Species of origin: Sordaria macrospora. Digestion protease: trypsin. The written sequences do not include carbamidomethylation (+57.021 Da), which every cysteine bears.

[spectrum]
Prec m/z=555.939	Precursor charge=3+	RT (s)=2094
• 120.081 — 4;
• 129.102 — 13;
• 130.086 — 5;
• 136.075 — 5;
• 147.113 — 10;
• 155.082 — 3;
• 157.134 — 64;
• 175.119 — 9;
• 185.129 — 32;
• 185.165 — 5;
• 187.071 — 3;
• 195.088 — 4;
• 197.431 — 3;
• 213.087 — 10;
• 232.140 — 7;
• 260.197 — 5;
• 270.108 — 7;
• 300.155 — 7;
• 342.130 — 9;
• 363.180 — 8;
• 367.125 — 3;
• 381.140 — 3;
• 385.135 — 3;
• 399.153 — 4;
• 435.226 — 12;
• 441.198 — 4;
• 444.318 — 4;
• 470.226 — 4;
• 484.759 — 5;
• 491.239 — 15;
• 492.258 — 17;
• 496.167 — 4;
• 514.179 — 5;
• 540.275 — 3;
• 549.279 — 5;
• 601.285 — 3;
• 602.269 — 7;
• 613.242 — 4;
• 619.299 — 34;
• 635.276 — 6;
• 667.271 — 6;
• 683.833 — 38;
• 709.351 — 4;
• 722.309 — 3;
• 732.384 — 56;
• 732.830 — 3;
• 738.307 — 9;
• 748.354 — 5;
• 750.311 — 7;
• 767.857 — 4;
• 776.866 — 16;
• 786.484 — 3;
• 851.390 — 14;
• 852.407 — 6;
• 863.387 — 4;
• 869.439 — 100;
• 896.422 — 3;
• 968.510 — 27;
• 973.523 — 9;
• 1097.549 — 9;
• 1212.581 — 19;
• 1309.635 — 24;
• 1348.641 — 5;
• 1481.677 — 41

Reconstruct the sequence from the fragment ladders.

The precursor at m/z 555.939 with charge 3+ has a neutral mass of 1664.795 Da.

Reading from the C-terminal end, the y series starts at water plus a proton (19.018):
y1 175.119: +156.101 = R
y2 232.140: +57.021 = G
y3 363.180: +131.040 = M
y4 491.239: +128.059 = Q
y5 619.299: +128.060 = Q
y6 732.384: +113.085 = L/I
y7 869.439: +137.055 = H
y8 968.510: +99.071 = V
y9 1097.549: +129.039 = E
y10 1212.581: +115.032 = D
y11 1309.635: +97.054 = P
y13 1481.677: +172.042 = possibly D + G
End of the y ladder to MH+: 184.13 = possibly A + L/I

Series: b; read from: N-terminus; start: a proton (1.007):
b2 185.129: +184.122 = possibly A + L/I
b3 300.155: +115.026 = D

The complement of y 1309.635 lies 57.02 from b 300.155: G

Putting the steps together: [gap 184.122]DGPDEVHLQQMGR. This is not a full sequence. L = Leu or Ile.

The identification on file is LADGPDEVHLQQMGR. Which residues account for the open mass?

184.122 Da is LA, whose residues add up to 184.121.
Its calculated mass is 1664.794 Da, and the precursor gives 1664.795.

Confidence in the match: 99%
Matched peaks: 155.08 is int. GP; 157.13 is a2; 175.12 is y1; 185.13 is b2; 187.07 is int. AD; 213.09 is int. PD; 232.14 is y2; 270.11 is int. DGP; 300.16 is b3; 342.13 is int. PDE; 363.18 is y3; 385.14 is int. DGPD; 399.15 is int. GPDE; 435.23 is y7++; 441.20 is int. PDEV; 484.76 is y8++; 491.24 is y4; 540.28 is y9-H2O++; 549.28 is y9++; 602.27 is y5-NH3; 619.30 is y5; 683.83 is y12++; 732.38 is y6; 732.83 is y13-NH3++; 767.86 is y14-H2O++; 776.87 is y14++; 852.41 is y7-NH3; 869.44 is y7; 968.51 is y8; 1097.55 is y9; 1212.58 is y10; 1309.64 is y11; 1348.64 is y12-H2O; 1481.68 is y13
Probably mixed in: HGDIEDALLK/2 at m/z 555.79, with 147.11 is y1; 195.09 is b2; 260.20 is y2; 444.32 is y4; 667.27 is b6; 738.31 is b7; 851.39 is b8; 973.52 is y9